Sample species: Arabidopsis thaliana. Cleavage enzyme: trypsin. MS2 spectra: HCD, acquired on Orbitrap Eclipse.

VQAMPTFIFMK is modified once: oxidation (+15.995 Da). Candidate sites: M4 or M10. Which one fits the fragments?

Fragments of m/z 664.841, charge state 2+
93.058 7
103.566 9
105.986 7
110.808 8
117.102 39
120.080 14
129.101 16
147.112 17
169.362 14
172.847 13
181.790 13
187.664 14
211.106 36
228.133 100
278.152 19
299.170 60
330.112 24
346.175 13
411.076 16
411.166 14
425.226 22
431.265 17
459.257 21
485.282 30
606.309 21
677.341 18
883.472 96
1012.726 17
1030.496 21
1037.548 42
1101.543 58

Looking at y2 at 278.152 and y7 at 883.472, the match is with M4, not with M10. Localized to M4: VQAM[+15.9949]PTFIFMK.

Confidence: 0.99
What each peak is:
120.080  immonium F
129.101  y1-H2O
147.112  y1
211.106  b2-NH3
228.133  b2
278.152  y2
299.170  b3
346.175  int. PTF
459.257  int. PTFI
883.472  y7
1037.548  y9-CH4SO
1101.543  y9